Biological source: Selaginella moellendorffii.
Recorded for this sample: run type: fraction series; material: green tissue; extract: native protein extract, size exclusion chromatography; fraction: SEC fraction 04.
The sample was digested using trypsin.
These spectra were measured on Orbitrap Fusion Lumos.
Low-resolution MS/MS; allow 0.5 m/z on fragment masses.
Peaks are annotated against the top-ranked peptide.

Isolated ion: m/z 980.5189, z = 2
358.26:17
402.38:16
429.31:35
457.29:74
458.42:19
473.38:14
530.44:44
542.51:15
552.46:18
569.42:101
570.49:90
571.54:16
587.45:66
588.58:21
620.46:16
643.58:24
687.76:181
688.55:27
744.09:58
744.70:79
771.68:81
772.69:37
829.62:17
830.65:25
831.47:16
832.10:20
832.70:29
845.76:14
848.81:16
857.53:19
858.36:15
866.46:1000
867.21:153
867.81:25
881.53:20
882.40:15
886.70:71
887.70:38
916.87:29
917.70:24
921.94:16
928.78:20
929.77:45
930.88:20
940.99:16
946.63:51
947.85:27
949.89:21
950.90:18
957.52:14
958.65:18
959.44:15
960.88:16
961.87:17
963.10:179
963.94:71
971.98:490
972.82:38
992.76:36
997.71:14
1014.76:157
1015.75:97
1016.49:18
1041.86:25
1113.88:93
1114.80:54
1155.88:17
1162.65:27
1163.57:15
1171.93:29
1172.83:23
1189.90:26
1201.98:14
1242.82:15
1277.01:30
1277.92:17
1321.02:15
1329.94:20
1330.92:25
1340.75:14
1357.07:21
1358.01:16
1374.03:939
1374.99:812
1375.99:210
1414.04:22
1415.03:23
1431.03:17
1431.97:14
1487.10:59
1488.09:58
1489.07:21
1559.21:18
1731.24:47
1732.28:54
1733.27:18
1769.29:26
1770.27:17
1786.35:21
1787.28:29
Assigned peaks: 530.44 [y(4)], 643.58 [y(5)], 771.68 [y(6)], 886.70 [y(7)], 1014.76 [y(8)], 1113.88 [y(9)], 1277.01 [y(10)], 1374.03 [y(11)], 687.76 [y(11)++], 1487.10 [y(12)], 744.09 [y(12)++], 1731.24 [y(14)], 866.46 [y(14)++], 916.87 [y(15)++], 587.45 [b(5)], 946.63 [b(8)], 1189.90 [b(10)], 457.29 [b(4)-NH3], 569.42 [b(5)-H2O], 830.65 [b(7)-NH3], 928.78 [b(8)-H2O], 929.77 [b(8)-NH3], 1171.93 [b(10)-H2O], 1414.04 [b(12)-NH3], 1769.29 [b(15)-NH3], 971.98 [prec-H2O++], 458.42 [b(4)-NH3 isotope], 588.58 [b(5) isotope], 772.69 [y(6) isotope], 831.47 [b(7)-NH3 isotope], 887.70 [y(7) isotope], 930.88 [b(8)-NH3 isotope], 1015.75 [y(8) isotope], 1114.80 [y(9) isotope], 1277.92 [y(10) isotope], 1374.99 [y(11) isotope], 1415.03 [b(12)-NH3 isotope], 1488.09 [y(12) isotope], 1732.28 [y(14) isotope], 1770.27 [b(15)-NH3 isotope]
Peptide matches:
1. QTPFLPYVQDQLQQVR [99%]
PTMs: none; Formula: C89H138N24O26; Monoisotopic mass: 1959.0214 Da; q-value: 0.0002; Neutral mass: 1959.023 Da